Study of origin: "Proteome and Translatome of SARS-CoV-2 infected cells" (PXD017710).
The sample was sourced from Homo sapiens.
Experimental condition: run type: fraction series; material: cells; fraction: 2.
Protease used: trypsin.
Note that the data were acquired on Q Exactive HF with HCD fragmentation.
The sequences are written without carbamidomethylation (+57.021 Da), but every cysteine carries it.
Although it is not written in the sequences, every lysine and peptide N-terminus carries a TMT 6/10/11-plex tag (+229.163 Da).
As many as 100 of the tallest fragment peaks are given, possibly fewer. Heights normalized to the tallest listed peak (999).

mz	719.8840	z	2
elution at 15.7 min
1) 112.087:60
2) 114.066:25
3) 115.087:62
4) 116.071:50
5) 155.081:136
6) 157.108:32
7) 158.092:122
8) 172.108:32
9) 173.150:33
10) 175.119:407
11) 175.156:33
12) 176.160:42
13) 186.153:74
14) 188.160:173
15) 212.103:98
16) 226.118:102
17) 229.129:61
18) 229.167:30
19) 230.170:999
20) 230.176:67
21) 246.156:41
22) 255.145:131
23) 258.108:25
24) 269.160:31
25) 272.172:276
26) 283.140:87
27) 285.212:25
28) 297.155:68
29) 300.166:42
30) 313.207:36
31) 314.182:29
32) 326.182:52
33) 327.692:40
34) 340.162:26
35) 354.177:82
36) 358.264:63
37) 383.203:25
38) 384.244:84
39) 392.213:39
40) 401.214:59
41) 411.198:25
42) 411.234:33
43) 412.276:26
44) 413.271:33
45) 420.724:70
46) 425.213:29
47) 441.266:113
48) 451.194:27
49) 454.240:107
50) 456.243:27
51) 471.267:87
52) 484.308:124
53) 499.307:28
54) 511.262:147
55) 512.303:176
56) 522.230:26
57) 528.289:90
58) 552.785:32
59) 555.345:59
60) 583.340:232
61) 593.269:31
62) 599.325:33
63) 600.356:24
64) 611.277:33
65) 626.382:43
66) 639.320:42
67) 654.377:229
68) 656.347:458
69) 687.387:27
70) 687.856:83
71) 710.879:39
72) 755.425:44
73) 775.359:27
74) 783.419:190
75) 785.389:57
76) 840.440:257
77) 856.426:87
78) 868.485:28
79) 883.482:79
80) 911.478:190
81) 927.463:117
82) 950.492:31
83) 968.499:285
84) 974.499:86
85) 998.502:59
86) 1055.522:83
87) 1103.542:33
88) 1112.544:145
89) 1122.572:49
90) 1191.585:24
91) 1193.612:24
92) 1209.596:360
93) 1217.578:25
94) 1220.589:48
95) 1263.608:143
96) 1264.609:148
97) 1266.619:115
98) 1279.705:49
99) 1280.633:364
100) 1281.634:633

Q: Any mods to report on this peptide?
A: Negative.

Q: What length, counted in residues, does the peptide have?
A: 15 residues.

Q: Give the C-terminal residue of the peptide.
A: R, that is, arginine.

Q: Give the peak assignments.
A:
175.119	y1 +R
246.156	y2 +A
471.267	y5 +PGA
528.289	y6 +G
599.325	y7 +A
300.166	y7++
656.347	y8 +G
785.389	y9 +E
856.426	y10 +A
927.463	y11 +A
998.502	y12 +A
1055.522	y13 +G
1112.544	y14 +G
384.244	b2 +PG
441.266	b3 +G
512.303	b4 +A
583.340	b5 +A
654.377	b6 +A
783.419	b7 +E
840.440	b8 +G
911.478	b9 +A
968.499	b10 +G
1122.572	b12 +PG
1193.612	b13 +A
157.108	y1-H2O
158.092	y1-NH3
229.129	y2-NH3
454.240	y5-NH3
511.262	y6-NH3
639.320	y8-NH3
950.492	b10-H2O
413.271	a3
484.308	a4
555.345	a5
626.382	a6
755.425	a7
883.482	a9
710.879	precursor-H2O++
155.081	int(GP)
212.103	int(GPG)
226.118	int(AGP)
258.108	int(AEG)
283.140	int(GAGP)
297.155	int(PGAA)
112.087	immonium R-NH3
230.170	whole tag

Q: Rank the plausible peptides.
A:
  PGGAAAEGAGPGAAR, secure

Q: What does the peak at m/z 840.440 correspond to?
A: Identity of m/z 840.440: b8 - the first 8 residues (PGGAAAEG), charge 1+.

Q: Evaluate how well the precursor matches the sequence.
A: From the calculated m/z, 719.8836, an error of +0.5 ppm follows.

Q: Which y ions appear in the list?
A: y1, y2, y5, y6, y7, y8, y9, y10, y11, y12, y13 and y14.

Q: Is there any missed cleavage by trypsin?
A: Zero.